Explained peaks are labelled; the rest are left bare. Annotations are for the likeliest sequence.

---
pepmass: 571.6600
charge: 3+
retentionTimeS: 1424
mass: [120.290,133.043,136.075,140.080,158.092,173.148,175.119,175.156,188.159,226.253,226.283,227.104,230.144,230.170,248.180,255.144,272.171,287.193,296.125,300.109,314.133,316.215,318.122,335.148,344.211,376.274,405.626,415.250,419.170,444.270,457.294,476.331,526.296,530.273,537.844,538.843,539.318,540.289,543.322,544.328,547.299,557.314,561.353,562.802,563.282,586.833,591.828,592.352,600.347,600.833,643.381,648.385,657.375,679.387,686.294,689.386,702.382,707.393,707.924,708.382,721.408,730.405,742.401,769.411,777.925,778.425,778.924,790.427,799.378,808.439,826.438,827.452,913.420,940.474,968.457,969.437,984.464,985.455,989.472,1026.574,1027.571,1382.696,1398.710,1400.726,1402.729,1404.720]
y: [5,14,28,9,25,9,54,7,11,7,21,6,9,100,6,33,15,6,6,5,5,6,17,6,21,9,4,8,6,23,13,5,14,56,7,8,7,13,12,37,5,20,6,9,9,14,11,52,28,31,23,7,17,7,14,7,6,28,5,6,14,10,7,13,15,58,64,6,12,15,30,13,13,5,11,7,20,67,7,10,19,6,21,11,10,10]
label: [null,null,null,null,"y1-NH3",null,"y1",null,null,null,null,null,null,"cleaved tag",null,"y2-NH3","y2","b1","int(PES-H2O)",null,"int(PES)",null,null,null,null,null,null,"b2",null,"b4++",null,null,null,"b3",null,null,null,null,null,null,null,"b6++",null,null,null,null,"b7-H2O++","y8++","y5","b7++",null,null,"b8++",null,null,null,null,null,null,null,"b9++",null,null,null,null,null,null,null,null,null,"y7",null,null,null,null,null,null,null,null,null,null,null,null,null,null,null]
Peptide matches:
1. [TMT6plex]-GQDK[TMT6plex]PESLQPR | 0.99
Monoisotopic mass: 1711.9623 Da; Matched intensity: 37%; Protein match: Type II inositol 1,4,5-trisphosphate 5-phosphatase (INPP5B, P32019); Species: Homo sapiens; Neutral mass: 1711.958 Da; Residues the ladder does not order: P5-E6

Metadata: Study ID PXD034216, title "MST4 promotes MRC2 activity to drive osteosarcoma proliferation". Sample species: Homo sapiens. Sample conditions: strain: SaOS-2; material: osteosarcoma cells; tmt mix: MST4 overexpression and empty vector control, three replicates each. The proteins had been digested by trypsin. Precursors were fragmented using HCD; instrument: Orbitrap Fusion.